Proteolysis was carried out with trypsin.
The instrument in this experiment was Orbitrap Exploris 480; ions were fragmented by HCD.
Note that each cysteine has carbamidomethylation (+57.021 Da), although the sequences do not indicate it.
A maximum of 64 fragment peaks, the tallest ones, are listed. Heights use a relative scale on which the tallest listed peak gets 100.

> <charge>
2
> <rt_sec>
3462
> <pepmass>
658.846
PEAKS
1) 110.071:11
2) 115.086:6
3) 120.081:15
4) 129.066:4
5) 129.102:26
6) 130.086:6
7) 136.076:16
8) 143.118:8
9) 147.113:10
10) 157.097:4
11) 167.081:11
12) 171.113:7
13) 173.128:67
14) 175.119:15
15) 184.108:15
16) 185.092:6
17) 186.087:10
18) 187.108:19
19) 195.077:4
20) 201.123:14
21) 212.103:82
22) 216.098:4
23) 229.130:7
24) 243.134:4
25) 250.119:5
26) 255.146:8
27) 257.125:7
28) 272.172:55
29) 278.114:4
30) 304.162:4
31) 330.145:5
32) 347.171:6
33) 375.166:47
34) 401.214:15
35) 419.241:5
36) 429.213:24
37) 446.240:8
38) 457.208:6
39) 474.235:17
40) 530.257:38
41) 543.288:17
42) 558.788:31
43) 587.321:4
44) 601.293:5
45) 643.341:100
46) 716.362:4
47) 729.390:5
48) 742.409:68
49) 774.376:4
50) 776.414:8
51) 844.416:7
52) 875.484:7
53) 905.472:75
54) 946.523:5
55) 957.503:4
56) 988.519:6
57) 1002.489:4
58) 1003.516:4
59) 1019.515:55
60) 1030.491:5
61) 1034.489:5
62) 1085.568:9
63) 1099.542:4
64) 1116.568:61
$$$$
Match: SLPNYVLEEPR [0.99]
Modifications: none | Share of listed intensity explained: 72% | Bond coverage: 9 of 10 | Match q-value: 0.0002
Interpreted peaks: Imm-Y 136.076, a2 173.128, y1 175.119, int. PN-28 184.108, b2 201.123, int. PN 212.103, int. LE 243.134, int. NY-28 250.119, y2-17 255.146, y2 272.172, int. NY 278.114, int. PNY 375.166, y3 401.214, int. PNYV 474.235, y4 530.257, y9(2+) 558.788, int. PNYVL 587.321, y5 643.341, int. PNYVLE 716.362, y6 742.409, y7 905.472, y8-17 1002.489, y8 1019.515, y9-17 1099.542, y9 1116.568